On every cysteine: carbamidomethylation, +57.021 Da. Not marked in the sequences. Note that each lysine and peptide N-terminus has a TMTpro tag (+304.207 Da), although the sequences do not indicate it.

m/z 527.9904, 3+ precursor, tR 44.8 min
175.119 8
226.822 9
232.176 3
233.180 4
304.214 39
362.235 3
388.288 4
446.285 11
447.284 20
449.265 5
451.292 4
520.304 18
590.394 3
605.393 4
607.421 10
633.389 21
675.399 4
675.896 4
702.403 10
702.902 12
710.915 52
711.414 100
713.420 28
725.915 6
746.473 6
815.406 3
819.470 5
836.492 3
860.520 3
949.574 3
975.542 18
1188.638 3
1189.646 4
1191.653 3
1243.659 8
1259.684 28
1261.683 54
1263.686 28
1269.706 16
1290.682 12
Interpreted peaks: [(175.12, "y(1)+"), (304.21, "y(2)++"), (362.24, "b(1)+"), (449.27, "b(2)+"), (520.30, "b(3)+"), (590.39, "y(2)-NH3+"), (605.39, "a(4)+"), (607.42, "y(2)+"), (633.39, "b(4)+"), (746.47, "b(5)+"), (819.47, "y(4)-NH3+"), (836.49, "y(4)+"), (860.52, "b(6)+"), (949.57, "y(5)+"), (975.54, "b(7)+")]
Peptide: GSALINDKR
Assignment confidence: secure, 99%
Runners-up: none
Elemental formula: C56[13C]14H122N16[15N]4O20 | Calculated monoisotopic mass: 1580.9495 Da | Precursor mass error: -0.1 ppm | Share of listed intensity explained: 25% | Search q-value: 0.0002 | Measured neutral mass: 1580.949 Da | Order not fixed by the main ion series: none

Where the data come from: Protease: trypsin. The instrument used was Orbitrap Fusion Lumos.